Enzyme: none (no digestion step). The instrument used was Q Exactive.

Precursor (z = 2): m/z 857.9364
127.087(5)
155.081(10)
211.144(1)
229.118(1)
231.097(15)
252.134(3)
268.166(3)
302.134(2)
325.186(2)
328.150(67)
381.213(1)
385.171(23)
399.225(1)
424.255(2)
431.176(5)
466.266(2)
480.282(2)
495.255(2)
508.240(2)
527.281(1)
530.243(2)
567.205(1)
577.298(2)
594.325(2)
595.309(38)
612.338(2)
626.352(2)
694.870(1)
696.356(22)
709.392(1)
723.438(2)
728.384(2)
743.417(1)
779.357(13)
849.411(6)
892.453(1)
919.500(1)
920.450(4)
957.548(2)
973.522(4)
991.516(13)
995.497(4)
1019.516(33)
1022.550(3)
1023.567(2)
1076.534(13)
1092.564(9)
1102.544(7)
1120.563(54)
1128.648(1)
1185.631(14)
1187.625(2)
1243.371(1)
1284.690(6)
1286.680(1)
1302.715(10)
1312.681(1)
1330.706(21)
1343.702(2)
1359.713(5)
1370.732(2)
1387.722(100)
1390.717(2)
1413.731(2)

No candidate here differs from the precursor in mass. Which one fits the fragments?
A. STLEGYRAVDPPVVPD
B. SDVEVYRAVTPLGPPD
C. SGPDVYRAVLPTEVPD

B; SDVEVYRAVTPLGPPD.

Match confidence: very strong, 99%
Fragment ions:
  127.087 GP-CO internal
  155.081 GP internal
  211.144 PL internal
  229.118 VE internal
  231.097 y(2)
  252.134 GPP internal
  268.166 PLG internal
  302.134 b(3)
  328.150 y(3)
  385.171 y(4)
  431.176 b(4)
  530.243 b(5)
  577.298 y(6)-H2O
  595.309 y(6)
  696.356 y(7)
  849.411 b(7)
  892.453 a(8)
  920.450 b(8)
  991.516 a(9)
  1019.516 b(9)
  1092.564 a(10)
  1102.544 b(10)-H2O
  1120.563 b(10)
  1185.631 y(11)
  1284.690 y(12)
  1312.681 b(12)-H2O
  1330.706 b(12)
  1387.722 b(13)
  1413.731 y(13)